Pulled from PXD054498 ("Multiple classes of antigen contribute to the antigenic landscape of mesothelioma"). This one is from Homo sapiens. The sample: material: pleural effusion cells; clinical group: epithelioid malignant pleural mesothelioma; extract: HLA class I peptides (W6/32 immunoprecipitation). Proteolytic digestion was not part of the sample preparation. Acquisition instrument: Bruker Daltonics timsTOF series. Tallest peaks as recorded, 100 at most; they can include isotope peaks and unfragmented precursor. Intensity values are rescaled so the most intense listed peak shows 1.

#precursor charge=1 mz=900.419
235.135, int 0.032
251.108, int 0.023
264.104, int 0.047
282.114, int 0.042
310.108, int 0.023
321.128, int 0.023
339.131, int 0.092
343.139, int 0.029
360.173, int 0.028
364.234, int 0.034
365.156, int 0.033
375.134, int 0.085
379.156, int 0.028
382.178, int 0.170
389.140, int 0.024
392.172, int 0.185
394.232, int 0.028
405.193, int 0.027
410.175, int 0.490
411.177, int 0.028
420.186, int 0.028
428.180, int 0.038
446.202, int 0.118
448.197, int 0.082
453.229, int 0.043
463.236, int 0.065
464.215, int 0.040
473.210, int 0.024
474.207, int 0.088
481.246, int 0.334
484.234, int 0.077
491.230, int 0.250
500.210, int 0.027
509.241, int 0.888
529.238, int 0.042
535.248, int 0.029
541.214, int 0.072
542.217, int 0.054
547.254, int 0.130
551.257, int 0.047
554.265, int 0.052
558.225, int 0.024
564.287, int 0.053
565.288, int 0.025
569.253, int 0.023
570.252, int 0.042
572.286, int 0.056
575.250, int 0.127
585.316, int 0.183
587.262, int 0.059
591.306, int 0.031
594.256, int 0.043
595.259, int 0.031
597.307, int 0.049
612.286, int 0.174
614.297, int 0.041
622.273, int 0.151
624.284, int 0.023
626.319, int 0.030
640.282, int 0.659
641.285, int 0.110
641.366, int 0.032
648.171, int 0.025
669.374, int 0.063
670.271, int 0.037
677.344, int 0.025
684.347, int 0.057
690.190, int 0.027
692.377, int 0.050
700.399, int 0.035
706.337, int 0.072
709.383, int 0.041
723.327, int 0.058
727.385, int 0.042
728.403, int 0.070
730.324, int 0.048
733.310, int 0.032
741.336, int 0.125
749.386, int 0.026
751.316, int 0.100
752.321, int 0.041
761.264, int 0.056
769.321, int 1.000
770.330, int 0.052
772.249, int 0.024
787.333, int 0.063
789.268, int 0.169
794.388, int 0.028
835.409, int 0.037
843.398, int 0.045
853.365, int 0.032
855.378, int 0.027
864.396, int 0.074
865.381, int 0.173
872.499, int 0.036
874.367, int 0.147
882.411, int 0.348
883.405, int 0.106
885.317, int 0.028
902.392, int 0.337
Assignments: 392.172 -> y3, 706.337 -> y7, 843.398 -> y8, 282.114 -> b3, 339.131 -> b4, 410.175 -> b5, 509.241 -> b6, 640.282 -> b7, 769.321 -> b8, 321.128 -> b4-H2O, 491.230 -> b6-H2O, 622.273 -> b7-H2O, 751.316 -> b8-H2O, 382.178 -> a5, 481.246 -> a6, 612.286 -> a7, 741.336 -> a8, 882.411 -> precursor-H2O, 411.177 -> b5 isotope, 641.285 -> b7 isotope, 752.321 -> b8-H2O isotope, 770.330 -> b8 isotope, 883.405 -> precursor-H2O isotope
Putative IDs:
#1 GHSGAVMEL (confidence 99%)
Modified residues: none | Formula: C37H61N11O13S | Calculated mass: 899.4171 Da | Backbone bonds with an ion: 8 of 8 | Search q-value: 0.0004 | From protein: U5 small nuclear ribonucleoprotein 40 kDa protein (SNRNP40, Q96DI7) | Organism: Homo sapiens | Precursor neutral mass: 899.412 Da | Order taken from the database: none